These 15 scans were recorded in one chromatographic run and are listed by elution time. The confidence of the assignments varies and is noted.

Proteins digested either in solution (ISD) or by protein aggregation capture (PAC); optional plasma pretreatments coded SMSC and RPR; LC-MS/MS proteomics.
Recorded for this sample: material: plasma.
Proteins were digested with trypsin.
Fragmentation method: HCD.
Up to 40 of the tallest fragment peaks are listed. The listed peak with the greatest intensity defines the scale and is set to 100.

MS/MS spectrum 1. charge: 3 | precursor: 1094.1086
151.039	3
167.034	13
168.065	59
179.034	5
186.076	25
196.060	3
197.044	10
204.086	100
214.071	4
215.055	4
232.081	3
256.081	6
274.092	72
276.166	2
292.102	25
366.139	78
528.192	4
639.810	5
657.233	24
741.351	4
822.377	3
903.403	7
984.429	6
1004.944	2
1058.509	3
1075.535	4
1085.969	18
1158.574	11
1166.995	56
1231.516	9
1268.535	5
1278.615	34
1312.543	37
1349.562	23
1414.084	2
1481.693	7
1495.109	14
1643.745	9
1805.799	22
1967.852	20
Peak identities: none
Putative peptide: unknown
Neutral mass: 3279.304 Da

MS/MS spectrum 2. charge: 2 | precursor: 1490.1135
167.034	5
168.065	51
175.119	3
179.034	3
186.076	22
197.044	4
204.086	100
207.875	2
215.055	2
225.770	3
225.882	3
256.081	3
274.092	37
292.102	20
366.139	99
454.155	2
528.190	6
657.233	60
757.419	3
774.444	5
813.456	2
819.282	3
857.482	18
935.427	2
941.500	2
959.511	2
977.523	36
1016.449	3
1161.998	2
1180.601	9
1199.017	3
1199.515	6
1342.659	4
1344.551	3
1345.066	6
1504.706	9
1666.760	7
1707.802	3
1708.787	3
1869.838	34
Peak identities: none
Putative peptide: no reliable match
Neutral mass: 2978.212 Da

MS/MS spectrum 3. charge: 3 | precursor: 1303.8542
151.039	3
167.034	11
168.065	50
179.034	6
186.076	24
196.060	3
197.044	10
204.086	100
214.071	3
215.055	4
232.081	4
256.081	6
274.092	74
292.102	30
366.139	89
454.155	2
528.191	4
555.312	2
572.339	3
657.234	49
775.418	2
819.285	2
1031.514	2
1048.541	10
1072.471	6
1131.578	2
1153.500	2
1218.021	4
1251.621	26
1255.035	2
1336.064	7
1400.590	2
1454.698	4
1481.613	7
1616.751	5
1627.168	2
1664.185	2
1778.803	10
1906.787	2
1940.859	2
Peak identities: none
Putative peptide: none found
Neutral mass: 3908.541 Da

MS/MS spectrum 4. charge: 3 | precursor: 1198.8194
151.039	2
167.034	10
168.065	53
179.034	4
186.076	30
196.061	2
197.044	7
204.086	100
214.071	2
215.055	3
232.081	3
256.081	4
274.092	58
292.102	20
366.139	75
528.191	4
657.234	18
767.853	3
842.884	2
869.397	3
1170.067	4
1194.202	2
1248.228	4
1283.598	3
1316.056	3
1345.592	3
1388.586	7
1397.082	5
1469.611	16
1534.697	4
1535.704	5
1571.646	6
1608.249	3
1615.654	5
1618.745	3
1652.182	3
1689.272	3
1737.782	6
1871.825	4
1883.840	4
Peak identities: none
Putative peptide: no peptide assigned
Neutral mass: 3593.436 Da

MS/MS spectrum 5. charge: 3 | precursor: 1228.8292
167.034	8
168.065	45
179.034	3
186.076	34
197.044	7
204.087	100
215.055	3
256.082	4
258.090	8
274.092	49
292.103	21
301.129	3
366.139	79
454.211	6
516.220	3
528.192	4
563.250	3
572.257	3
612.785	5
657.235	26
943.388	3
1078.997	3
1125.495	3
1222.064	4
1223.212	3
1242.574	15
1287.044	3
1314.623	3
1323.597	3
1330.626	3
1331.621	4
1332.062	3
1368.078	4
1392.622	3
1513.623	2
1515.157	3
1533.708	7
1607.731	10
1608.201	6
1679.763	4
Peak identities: none
Putative peptide: unknown
Neutral mass: 3683.466 Da

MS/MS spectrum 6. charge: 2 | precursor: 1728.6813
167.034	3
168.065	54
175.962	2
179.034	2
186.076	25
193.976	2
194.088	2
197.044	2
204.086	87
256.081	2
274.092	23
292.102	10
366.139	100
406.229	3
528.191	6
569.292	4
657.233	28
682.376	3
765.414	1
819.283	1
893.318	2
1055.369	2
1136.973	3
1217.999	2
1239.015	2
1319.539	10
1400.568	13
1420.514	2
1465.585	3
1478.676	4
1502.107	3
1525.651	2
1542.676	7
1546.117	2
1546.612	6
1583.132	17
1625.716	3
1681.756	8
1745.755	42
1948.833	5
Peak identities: 406.229 y(4), 569.292 y(5) +Y, 682.376 y(6) +L, 765.414 y(7)-CH4SO, 168.065 ox HexNAc-2H2O, 186.076 ox HexNAc-H2O, 204.086 ox HexNAc, 274.092 ox NeuAc-H2O, 292.102 ox NeuAc, 366.139 ox HexHexNAc, 528.191 ox Hex2HexNAc, 657.233 ox HexHexNAcNeuAc, 1136.973 Y4²⁺, 1217.999 Y5²⁺, 1542.676 Y0, 1745.755 Y1, 1948.833 Y2
Putative peptide: YDFN(+1913.68)SSM(+15.99)LYSTAK, probable, 90%
Mods: an N-glycan of composition HexNAc4Hex5NeuAc1 on N4 and oxidation on M7; Elemental formula: C141H218N20O77S; Mass error: +0.1 ppm; Share of listed intensity explained: 81%; Bonds covered: 3 of 12; Neutral mass: 3455.348 Da; Stretches of unproven order: Y1-M7, S10-K13

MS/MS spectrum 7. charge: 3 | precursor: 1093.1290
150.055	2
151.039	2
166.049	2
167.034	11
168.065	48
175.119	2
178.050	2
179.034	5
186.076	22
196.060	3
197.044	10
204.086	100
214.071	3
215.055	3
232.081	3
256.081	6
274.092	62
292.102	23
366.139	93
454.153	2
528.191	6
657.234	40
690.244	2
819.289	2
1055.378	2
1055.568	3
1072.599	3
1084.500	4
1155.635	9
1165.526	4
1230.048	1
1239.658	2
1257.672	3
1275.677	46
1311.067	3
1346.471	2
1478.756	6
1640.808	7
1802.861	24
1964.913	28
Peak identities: none
Putative peptide: unidentified
Neutral mass: 3276.365 Da

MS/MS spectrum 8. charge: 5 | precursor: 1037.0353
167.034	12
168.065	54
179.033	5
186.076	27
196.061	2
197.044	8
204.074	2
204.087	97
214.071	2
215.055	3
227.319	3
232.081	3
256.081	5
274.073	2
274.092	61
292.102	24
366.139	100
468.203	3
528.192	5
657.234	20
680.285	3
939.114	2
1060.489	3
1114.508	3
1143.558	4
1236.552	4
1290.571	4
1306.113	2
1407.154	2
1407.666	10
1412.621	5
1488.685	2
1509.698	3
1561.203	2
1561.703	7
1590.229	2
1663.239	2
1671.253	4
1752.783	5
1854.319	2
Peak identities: none
Putative peptide: not identified
Neutral mass: 5180.140 Da

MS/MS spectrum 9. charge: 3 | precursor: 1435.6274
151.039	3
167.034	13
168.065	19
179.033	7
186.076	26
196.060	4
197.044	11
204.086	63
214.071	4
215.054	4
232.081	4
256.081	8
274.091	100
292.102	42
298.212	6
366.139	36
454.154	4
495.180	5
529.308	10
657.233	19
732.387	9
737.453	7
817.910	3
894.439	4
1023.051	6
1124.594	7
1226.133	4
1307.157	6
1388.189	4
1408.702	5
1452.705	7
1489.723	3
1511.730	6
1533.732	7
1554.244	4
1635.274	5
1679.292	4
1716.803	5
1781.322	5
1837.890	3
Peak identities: none
Putative peptide: no reliable match
Neutral mass: 4303.860 Da

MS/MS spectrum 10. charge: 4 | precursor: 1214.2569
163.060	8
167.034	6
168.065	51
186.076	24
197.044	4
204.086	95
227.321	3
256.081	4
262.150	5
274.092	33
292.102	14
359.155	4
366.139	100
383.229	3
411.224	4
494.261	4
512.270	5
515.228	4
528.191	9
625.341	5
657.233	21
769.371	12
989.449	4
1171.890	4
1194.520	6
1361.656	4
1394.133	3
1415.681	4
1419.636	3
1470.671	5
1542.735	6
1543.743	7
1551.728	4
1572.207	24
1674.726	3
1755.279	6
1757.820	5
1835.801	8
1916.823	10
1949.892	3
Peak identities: none
Putative peptide: no confident match
Neutral mass: 4852.998 Da

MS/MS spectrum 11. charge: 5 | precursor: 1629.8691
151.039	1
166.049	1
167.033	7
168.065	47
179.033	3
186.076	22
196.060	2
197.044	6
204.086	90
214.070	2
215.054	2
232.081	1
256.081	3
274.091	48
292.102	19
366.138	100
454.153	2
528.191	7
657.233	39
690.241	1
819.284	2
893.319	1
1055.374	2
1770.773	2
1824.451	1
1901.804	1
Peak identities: none
Putative peptide: unassigned
Neutral mass: 8144.309 Da

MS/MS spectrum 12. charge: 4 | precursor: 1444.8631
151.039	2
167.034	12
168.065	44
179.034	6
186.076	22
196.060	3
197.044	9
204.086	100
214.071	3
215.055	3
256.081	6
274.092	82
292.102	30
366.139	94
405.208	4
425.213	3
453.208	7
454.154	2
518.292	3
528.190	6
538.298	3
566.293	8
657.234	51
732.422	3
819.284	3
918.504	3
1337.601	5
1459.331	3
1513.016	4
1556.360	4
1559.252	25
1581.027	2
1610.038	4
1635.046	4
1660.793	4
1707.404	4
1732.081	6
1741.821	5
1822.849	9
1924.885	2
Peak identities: none
Putative peptide: no reliable match
Neutral mass: 5775.423 Da

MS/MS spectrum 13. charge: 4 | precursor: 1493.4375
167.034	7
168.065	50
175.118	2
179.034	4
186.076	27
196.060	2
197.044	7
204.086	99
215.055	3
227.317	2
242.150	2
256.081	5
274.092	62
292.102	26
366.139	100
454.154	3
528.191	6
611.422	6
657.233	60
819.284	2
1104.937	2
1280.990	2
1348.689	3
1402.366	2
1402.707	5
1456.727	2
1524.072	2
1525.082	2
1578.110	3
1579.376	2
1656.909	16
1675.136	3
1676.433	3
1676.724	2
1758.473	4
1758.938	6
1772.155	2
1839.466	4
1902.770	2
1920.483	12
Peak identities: none
Putative peptide: no peptide assigned
Neutral mass: 5969.721 Da

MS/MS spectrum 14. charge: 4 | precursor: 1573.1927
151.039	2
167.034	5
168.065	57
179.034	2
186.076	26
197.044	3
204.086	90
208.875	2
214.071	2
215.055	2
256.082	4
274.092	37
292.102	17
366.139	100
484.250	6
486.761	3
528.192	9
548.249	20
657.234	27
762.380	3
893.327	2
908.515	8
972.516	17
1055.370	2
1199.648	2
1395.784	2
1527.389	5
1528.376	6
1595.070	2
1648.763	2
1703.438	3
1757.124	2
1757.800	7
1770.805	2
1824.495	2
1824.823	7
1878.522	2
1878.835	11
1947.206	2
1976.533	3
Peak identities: none
Putative peptide: no reliable match
Neutral mass: 6288.742 Da

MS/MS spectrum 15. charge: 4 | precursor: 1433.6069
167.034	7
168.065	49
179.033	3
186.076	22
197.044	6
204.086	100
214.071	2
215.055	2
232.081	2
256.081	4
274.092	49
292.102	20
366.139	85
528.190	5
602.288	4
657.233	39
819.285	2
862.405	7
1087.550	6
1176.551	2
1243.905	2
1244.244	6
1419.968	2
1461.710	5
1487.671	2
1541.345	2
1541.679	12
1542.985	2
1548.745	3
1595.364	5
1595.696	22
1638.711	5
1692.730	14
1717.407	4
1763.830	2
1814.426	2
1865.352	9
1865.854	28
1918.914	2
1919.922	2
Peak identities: none
Putative peptide: none found
Neutral mass: 5730.398 Da